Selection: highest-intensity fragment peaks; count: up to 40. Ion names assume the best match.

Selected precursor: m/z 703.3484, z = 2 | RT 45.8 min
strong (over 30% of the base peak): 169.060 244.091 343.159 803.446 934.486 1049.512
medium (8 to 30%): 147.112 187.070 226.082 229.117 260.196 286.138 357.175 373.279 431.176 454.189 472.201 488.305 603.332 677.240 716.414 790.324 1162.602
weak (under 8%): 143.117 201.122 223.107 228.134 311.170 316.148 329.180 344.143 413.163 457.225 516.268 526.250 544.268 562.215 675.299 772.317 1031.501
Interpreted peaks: y1 (147.112) | b2-H2O (169.060) | b2 (187.070) | SL internal (201.122) | b3-H2O (226.082) | GGL internal (228.134) | LD internal (229.117) | b3 (244.091) | y2 (260.196) | GLD internal (286.138) | SLD internal (316.148) | a4 (329.180) | GGLD internal (343.159) | LDD internal (344.143) | b4 (357.175) | y3 (373.279) | SLDD internal (431.176) | b5-H2O (454.189) | LDDI internal (457.225) | b5 (472.201) | y4 (488.305) | y5 (603.332) | y6 (716.414) | y7 (803.446) | y8 (934.486) | y9-H2O (1031.501) | y9 (1049.512) | y10 (1162.602)
Best hit: (ac)-SGGLDMSLDDIIK
Est. probability: 99%
Chemical formula: C59H100N14O23S | Calculated mass: 1404.6806 Da | Precursor error: +1.1 ppm | Explained intensity: 90% | Bond coverage: 11 of 12 | Measured neutral mass: 1404.682 Da | Order not shown by the fragments: S1-G2

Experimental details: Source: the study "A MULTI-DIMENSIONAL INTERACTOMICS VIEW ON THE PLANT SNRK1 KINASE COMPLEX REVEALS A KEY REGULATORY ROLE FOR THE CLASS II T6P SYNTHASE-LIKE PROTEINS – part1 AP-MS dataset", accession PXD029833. Origin (species): Arabidopsis thaliana. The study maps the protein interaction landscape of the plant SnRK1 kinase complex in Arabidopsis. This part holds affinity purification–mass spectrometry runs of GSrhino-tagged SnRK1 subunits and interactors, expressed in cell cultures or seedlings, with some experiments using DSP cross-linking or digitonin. The enzyme used for digestion was trypsin.